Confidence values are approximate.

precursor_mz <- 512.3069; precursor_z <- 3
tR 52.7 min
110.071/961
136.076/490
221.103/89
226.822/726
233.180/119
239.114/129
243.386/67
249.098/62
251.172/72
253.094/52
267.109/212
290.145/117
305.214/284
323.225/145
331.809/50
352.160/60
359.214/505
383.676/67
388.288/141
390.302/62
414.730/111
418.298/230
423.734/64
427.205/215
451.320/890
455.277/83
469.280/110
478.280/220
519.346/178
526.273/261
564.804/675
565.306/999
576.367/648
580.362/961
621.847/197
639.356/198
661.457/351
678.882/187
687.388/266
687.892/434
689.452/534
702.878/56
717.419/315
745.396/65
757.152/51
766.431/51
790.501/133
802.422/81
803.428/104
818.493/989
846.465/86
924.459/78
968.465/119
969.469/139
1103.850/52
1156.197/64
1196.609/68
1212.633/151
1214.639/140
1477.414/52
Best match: (tmtpro)-LTGLEHEK(tmtpro) - 99%
Chemical formula: C56[13C]14H117N13[15N]4O20 | Explained intensity: 53% | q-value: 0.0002 | Precursor neutral mass: 1533.899 Da
Labelled peaks: 818.493 [b5+]; 580.362 [y2+]; 110.071 [H immonium]; 451.320 [y1+]; 576.367 [b3+]; 689.452 [b4+]; 359.214 [y3++]; 661.457 [a4+]; 717.419 [y3+]; 305.214 [whole tag]; 418.298 [b1+]; 478.280 [b6++]; 267.109 [internal EH]; 519.346 [b2+]; 790.501 [a5+]; 239.114 [internal EH-CO]; 414.730 [y4-H2O++]; 846.465 [y4+]; 423.734 [y4++]; 390.302 [a1+]; 249.098 [internal EH-H2O]

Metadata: Enzyme used for proteolysis: trypsin. The spectra were recorded on Orbitrap Fusion Lumos.